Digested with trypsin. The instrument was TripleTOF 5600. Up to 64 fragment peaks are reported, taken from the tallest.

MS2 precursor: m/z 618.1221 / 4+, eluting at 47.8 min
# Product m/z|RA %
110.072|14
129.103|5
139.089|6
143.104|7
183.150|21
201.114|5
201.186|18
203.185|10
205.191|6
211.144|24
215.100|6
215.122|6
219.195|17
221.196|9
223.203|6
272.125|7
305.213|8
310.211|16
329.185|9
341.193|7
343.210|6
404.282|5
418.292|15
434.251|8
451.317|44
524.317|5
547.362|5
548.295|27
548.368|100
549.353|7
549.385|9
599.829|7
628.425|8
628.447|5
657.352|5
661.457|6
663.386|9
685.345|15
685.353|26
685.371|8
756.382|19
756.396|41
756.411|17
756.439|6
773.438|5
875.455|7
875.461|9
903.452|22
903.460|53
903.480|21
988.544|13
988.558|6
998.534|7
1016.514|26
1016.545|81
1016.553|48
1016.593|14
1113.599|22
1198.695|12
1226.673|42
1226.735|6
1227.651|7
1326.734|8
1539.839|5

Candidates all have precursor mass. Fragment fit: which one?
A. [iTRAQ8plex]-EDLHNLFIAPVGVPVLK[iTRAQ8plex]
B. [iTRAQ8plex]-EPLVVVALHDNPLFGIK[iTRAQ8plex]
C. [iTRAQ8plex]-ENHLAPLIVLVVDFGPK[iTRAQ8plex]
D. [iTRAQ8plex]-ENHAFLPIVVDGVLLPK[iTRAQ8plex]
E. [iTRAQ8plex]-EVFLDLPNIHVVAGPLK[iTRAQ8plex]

D, peptide [iTRAQ8plex]-ENHAFLPIVVDGVLLPK[iTRAQ8plex]. Matching the b and y ions to the spectrum gives 2 for A, 2 for B, 5 for C, 13 for D and 3 for E.

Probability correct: 99%
Peak annotations: 110.072 [immonium H], 183.150 [int LP-CO], 211.144 [int LP], 215.100 [int VD], 272.125 [int VDG], 305.213 [intact tag], 310.211 [int PIV], 434.251 [b(1)], 451.317 [y(1)], 548.295 [b(2)], 548.368 [y(2)], 657.352 [a(3)], 661.457 [y(3)], 663.386 [b(9) 2+], 685.353 [b(3)], 756.396 [b(4)], 875.461 [a(5)], 903.460 [b(5)], 988.544 [a(6)], 998.534 [b(6)-H2O], 1016.545 [b(6)], 1113.599 [b(7)], 1226.673 [b(8)], 1539.839 [b(11)]